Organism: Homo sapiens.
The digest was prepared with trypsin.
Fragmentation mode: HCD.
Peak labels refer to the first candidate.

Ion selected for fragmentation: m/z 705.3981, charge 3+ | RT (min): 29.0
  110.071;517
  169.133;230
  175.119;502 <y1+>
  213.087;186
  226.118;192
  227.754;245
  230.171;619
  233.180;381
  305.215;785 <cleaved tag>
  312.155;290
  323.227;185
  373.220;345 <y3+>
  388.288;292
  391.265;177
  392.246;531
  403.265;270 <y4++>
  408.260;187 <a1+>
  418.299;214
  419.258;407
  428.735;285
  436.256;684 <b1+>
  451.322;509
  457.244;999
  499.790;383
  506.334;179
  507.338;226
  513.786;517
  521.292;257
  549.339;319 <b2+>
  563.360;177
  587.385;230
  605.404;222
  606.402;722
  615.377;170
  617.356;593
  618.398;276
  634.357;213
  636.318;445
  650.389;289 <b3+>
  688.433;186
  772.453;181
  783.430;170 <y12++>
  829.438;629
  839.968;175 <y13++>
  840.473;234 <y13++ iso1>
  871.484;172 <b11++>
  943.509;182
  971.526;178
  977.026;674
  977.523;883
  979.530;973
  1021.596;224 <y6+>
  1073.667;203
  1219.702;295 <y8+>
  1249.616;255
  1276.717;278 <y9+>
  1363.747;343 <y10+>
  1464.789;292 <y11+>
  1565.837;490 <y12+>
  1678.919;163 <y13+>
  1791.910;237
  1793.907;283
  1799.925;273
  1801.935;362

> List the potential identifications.
[+304.2071]-MITTSGPTSEK[+304.2071]PTR (confidence 0.99)

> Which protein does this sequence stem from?
Mitogen-activated protein kinase kinase kinase 7 (MAP3K7, O43318), residues 464 to 477.

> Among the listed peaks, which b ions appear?
b1, b2, b3 and b11.

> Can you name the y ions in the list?
y1, y3, y4, y6, y8, y9, y10, y11, y12 and y13.

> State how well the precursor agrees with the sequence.
The error is +1.2 ppm relative to the theoretical m/z of 705.3972.